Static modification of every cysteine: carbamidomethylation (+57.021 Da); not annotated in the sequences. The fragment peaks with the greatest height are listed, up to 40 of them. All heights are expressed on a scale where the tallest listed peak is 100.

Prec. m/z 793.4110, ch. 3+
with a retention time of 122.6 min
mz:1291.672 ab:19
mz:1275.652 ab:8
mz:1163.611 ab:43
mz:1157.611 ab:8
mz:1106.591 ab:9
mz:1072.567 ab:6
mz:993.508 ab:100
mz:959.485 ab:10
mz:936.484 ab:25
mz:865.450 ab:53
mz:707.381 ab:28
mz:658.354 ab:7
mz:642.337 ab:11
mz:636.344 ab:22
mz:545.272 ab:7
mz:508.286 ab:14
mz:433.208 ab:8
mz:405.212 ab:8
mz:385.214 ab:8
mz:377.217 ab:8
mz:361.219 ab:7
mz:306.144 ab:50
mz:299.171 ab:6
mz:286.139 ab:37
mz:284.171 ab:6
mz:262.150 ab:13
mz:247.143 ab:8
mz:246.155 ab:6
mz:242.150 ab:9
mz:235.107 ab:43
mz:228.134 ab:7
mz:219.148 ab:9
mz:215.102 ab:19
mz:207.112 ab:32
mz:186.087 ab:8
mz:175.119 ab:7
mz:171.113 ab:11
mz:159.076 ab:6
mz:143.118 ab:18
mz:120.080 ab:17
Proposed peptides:
1. VDAVFVGTGDLFAAM[+15.9949]LLAWTHK | probable, 90%
Mods: oxidation on M15 | Chemical formula: C111H168N26O30S | Explained intensity: 16% | Bonds covered: 5 of 21 | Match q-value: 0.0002 | Protein match: Pyridoxal kinase (PDXK, O00764) | Organism: Homo sapiens | Measured neutral mass: 2377.211 Da | Residues the ladder does not order: V1-D2, V4-F12, A13-L17, A18-T20, H21-K22
Labelled peaks: y2 +HK at 284.171 | y5 +AWT at 642.337 | y10 at 1157.611 | b2 +VD at 215.102 | b3 +A at 286.139 | internal-FVGT at 405.212 | internal-DAVF at 433.208 | immonium F at 120.080

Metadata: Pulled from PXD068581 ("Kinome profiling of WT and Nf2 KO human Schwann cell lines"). Organism: Homo sapiens. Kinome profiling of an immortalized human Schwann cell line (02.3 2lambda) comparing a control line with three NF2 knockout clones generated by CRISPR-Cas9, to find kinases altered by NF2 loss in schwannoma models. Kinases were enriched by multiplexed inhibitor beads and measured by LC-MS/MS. The sample was digested using trypsin. Acquisition details: instrument Q Exactive HF, fragmentation HCD.